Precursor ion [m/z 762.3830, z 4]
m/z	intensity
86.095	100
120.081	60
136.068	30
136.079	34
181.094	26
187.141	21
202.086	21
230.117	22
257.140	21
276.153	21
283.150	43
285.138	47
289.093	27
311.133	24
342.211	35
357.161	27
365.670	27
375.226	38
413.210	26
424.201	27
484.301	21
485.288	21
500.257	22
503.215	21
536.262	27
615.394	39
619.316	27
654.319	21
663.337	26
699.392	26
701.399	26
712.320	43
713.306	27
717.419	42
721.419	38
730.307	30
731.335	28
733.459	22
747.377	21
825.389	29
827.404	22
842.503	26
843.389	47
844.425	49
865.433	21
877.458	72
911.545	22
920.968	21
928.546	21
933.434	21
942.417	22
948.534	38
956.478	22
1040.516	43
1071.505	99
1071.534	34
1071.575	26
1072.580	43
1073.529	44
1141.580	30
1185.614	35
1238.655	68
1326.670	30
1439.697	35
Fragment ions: 276.153 y2 | 375.226 y3 | 717.419 y6 | 877.458 y7 | 1040.516 y8 | 1141.580 y9 | 663.337 y11^2+ | 1439.697 y12 | 285.138 b2 | 730.307 b6 | 365.670 b6^2+ | 843.389 b7 | 956.478 b8 | 1071.505 b9 | 536.262 b9^2+ | 699.392 y6-18 | 654.319 y11-18^2+ | 712.320 b6-18 | 713.306 b6-17 | 825.389 b7-18 | 257.140 a2 | 86.095 imm(L/I) | 120.081 imm(F) | 136.079 imm(Y)
Top candidate: HFTNETLLDILFYNSPTYC[Carbamidomethyl]QTIVEK (99%)
Modified residues: carbamidomethylation on C19
Elemental formula: C139H208N32O43S
Calculated mass: 3045.4794 Da
Matched intensity: 45%
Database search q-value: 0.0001
Protein match: SEC23-interacting protein (SEC23IP, Q9Y6Y8)
Residues: 530-554
Organism: Homo sapiens
Precursor neutral mass: 3045.503 Da
Residues the ladder does not order: H1-F2, T3-T6, I10-Y13, S15-P16, Q20-I22, E24-K25

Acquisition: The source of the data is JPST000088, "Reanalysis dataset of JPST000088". Source species: Homo sapiens. Enzymatic digestion was performed using trypsin. The data come from TripleTOF 5600.